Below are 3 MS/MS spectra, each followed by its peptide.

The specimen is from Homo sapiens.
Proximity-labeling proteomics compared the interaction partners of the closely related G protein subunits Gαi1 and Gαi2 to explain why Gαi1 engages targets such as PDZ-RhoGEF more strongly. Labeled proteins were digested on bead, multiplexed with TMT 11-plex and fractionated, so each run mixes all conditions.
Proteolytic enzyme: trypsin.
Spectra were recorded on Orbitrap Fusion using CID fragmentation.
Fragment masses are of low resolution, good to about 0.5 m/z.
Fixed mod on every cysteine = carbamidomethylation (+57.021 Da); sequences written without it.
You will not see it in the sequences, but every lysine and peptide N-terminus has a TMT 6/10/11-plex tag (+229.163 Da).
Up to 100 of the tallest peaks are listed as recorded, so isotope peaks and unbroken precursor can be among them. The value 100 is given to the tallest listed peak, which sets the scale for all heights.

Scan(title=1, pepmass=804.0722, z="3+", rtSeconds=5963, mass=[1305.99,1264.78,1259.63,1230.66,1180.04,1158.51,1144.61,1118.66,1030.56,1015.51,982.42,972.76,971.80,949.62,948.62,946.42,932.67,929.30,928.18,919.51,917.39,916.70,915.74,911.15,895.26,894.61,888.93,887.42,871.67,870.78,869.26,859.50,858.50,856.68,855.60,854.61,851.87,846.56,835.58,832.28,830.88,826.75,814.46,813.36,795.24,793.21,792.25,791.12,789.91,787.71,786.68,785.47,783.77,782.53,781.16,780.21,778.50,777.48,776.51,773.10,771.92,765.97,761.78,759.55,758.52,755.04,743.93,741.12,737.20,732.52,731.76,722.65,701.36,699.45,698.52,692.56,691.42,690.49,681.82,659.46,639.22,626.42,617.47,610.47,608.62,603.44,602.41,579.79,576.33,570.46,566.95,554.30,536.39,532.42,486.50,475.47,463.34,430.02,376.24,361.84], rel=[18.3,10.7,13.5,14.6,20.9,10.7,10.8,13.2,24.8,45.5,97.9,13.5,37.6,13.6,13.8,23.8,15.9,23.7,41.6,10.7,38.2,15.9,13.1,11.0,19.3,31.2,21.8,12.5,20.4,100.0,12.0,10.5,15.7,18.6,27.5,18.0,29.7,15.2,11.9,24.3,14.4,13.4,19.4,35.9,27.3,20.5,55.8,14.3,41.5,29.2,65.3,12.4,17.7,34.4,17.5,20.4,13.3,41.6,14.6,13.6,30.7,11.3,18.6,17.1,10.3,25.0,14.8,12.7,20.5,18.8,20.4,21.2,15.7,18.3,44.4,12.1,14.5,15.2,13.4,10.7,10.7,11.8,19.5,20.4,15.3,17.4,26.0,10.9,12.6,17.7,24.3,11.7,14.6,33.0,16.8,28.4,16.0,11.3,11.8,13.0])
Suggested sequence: NLIQHNNSTQTDIFYTDR via the M+1 peak (prob. 0.99)
Order not fixed by the main ion series: N1-I3, D12-I13, Y15-R18
Labelled peaks: [(554.30, "y(4)"), (701.36, "y(5)"), (1030.56, "y(8)"), (1158.51, "y(9)"), (579.79, "y(9)^2+"), (1259.63, "y(10)"), (570.46, "b(3)"), (698.52, "b(4)"), (835.58, "b(5)"), (475.47, "b(6)^2+"), (532.42, "b(7)^2+"), (626.42, "b(9)^2+"), (690.49, "b(10)^2+"), (741.12, "b(11)^2+"), (928.18, "b(14)^2+"), (699.45, "b(4) 13C")]

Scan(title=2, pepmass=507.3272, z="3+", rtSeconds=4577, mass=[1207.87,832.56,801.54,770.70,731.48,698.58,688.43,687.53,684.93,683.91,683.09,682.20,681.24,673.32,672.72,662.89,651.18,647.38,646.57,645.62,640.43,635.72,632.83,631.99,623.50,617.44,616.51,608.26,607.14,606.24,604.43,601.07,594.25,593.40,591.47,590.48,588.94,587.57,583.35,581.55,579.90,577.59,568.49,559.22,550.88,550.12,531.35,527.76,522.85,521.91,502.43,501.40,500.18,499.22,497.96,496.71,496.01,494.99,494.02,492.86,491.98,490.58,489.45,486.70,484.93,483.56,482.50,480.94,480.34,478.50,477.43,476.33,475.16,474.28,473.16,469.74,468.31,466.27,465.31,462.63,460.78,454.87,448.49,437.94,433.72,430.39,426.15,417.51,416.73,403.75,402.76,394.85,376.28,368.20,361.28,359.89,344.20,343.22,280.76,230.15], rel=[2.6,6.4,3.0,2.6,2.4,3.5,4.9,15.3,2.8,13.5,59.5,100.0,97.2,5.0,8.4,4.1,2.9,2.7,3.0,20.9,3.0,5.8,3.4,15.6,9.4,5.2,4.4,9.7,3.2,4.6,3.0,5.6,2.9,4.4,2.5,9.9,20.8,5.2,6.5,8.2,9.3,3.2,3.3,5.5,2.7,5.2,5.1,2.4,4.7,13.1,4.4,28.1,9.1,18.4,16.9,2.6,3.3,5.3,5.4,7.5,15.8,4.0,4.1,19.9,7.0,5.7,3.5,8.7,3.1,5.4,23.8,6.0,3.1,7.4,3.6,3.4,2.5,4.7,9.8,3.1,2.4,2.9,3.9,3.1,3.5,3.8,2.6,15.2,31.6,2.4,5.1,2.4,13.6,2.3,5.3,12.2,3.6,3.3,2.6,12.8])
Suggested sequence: MKNPITK via the M+1 peak (prob. 0.99)
Order not fixed by the main ion series: none
Labelled peaks: [(376.28, "y(1)"), (477.43, "y(2)"), (590.48, "y(3)"), (687.53, "y(4)"), (801.54, "y(5)"), (579.90, "y(6)^2+"), (361.28, "b(1)"), (359.89, "b(2)^2+"), (832.56, "b(3)"), (416.73, "b(3)^2+"), (465.31, "b(4)^2+"), (521.91, "b(5)^2+"), (501.40, "precursor-18^3+"), (478.50, "y(2) 13C"), (591.47, "y(3) 13C"), (688.43, "y(4) 13C")]

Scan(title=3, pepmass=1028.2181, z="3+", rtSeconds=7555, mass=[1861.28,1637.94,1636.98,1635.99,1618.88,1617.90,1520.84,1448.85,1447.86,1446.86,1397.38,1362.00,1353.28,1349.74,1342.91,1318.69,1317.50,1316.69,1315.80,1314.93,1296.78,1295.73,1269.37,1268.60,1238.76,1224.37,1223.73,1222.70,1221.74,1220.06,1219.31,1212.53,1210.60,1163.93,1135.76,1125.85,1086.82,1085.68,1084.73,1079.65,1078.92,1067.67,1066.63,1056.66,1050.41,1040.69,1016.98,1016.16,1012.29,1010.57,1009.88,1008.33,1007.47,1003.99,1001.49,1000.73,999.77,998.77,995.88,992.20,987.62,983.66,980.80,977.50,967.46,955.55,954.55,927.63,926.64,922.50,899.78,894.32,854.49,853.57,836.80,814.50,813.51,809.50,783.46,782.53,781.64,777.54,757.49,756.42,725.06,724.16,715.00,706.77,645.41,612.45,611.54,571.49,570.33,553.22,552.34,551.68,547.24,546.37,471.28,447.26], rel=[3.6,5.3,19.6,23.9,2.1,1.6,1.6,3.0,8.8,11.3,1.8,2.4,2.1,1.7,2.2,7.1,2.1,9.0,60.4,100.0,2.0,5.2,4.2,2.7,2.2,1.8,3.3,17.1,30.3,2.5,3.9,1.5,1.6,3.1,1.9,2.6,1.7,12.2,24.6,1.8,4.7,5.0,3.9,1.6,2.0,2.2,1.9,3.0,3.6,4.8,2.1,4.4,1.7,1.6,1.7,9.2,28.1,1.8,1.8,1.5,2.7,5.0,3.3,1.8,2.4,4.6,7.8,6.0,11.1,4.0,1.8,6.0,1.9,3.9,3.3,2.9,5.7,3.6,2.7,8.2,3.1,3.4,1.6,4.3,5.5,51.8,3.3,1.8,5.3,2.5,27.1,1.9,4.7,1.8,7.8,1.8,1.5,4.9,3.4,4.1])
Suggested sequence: AVAVWGIGTPGGPQDPQPGLTAHVVSAGGR via the M+1 peak (prob. 0.95)
Order not fixed by the main ion series: A1-A3, W5-G6, P10-G11, P13-Q14, P16-Q17, P18-G19, A27-R30
Labelled peaks: [(447.26, "y(5)"), (546.37, "y(6)"), (645.41, "y(7)"), (782.53, "y(8)"), (853.57, "y(9)"), (954.55, "y(10)"), (1067.67, "y(11)"), (1221.74, "y(13)"), (611.54, "y(13)^2+"), (1446.86, "y(15)"), (724.16, "y(15)^2+"), (781.64, "y(16)^2+"), (999.77, "y(21)^2+"), (471.28, "b(3)"), (570.33, "b(4)"), (813.51, "b(6)"), (926.64, "b(7)"), (983.66, "b(8)"), (1084.73, "b(9)"), (1238.76, "b(11)"), (1295.73, "b(12)"), (1635.99, "b(15)"), (1008.33, "b(19)^2+"), (1219.31, "b(23)^2+"), (1362.00, "b(26)^2+"), (715.00, "y(15)-18^2+"), (1066.63, "b(9)-18"), (1618.88, "b(15)-17"), (809.50, "b(15)-18^2+"), (547.24, "y(6) 13C"), (571.49, "b(4) 13C"), (783.46, "y(8) 13C"), (814.50, "b(6) 13C"), (854.49, "y(9) 13C"), (927.63, "b(7) 13C"), (955.55, "y(10) 13C"), (1085.68, "b(9) 13C"), (1222.70, "y(13) 13C"), (1296.78, "b(12) 13C"), (1447.86, "y(15) 13C"), (1636.98, "b(15) 13C")]